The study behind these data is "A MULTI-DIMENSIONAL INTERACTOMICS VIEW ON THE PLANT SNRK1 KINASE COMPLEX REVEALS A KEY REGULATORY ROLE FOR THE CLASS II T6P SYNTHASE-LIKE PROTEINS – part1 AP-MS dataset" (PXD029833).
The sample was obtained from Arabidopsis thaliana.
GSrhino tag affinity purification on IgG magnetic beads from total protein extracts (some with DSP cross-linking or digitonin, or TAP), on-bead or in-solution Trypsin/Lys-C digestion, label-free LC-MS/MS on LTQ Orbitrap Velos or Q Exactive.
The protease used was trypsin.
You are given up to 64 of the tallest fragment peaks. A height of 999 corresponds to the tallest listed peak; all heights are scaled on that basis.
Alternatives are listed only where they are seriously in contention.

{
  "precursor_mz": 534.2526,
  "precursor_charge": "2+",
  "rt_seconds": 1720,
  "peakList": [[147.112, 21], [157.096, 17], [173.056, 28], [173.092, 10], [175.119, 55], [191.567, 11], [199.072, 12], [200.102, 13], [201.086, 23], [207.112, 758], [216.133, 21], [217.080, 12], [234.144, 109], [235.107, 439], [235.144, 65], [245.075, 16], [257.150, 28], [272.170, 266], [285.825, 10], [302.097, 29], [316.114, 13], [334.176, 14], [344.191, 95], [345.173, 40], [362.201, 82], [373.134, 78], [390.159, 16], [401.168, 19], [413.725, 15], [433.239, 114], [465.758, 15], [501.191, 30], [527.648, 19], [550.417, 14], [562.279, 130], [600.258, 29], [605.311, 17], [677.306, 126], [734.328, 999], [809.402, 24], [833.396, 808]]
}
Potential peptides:
- AYVGDEAQSK: secure, 99%
Formula: C45H70N12O18
Monoisotopic mass: 1066.4931 Da
Error: -2.3 ppm
Measured neutral mass: 1066.491 Da
Specificity: one end was not made by the enzyme
Assignments:
y1 147.112
y2 234.144
y3 362.201
y4 433.239
y5 562.279
y6 677.306
y7 734.328
y8 833.396
b2 235.107
b3 334.176
y2-H2O 216.133
y3-H2O 344.191
y3-NH3 345.173
a2 207.112
int VG 157.096
int GD 173.056
int EA-CO 173.092
int AQ 200.102
int EA 201.086
int DE-CO 217.080
int DE 245.075
int GDE 302.097
int DEA 316.114
int GDEA 373.134
int VGDE 401.168